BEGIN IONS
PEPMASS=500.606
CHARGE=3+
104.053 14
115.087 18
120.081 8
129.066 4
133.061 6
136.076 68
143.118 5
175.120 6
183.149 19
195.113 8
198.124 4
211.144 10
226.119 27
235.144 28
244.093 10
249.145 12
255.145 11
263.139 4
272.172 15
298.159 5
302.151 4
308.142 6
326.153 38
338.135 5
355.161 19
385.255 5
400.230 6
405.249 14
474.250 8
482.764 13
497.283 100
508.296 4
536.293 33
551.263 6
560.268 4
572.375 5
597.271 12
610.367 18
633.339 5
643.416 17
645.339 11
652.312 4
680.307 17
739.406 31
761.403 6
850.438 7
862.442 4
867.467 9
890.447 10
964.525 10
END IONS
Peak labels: y4 497.283, internal-PPM 326.153, b5 536.293, y6 739.406, internal-PQ 226.119, a2 183.149, internal-PQE 355.161, y5 610.367, internal-PPMPQE 680.307, y2 272.172, imm M 104.053, b4 405.249, y8²⁺ 482.764, y4²⁺ 249.145, y2-NH3 255.145, y11²⁺ 645.339, b2 211.144, b8 890.447, y8 964.525, y7 867.467, internal-PP 195.113, y8-NH3²⁺ 474.250, y7-NH3 850.438, y1 175.120, y3 400.230, internal-PPMPQ 551.263, b7 761.403, b6 633.339, internal-PQ-CO 198.124, a5 508.296
What it could be:
1) PLPPMPQELPQPR [99%]
Modifications: none; Formula: C68H110N18O18S; Calculated monoisotopic mass: 1498.7966 Da; Bonds covered: 10 of 12; Protein: Potassium voltage-gated channel subfamily A member 5 (Kcna5, Q61762)

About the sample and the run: Taxon: Mus musculus. Sample details: material: brain. The proteins were cleaved with trypsin. Instrument of acquisition: Q Exactive.